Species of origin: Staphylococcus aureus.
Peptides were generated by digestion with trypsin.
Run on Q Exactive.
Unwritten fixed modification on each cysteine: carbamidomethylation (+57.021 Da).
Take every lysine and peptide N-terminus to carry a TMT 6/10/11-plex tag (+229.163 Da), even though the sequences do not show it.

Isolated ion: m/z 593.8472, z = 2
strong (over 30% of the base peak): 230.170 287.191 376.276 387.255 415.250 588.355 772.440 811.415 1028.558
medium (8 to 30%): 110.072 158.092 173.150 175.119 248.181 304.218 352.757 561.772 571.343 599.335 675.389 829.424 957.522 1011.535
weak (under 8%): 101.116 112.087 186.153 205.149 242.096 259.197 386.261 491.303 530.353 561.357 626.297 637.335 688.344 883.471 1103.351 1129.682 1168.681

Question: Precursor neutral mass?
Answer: First m/z − 1.00728, then × 2: 1185.680 Da.

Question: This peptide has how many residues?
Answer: 7 residues.

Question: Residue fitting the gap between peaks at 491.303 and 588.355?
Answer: Gap: 97.052 | Match: proline (P) | Residue mass: 97.053

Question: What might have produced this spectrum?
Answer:
* GQPSPDK (prob. 99%)

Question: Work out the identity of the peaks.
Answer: tag ion at 230.170; a1 at 259.197; b1 at 287.191; y1 at 376.276; a2 at 387.255; b2 at 415.250; y2 at 491.303; a4 at 571.343; y3 at 588.355; b4 at 599.335; y4 at 675.389; y5 at 772.440; b6 at 811.415; y6-NH3 at 883.471

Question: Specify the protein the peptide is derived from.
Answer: Putative long chain fatty acid-CoA ligase VraA (A0A5A4RFE3), residues 1280 to 1286 (not unique: other genes encoding it, 22).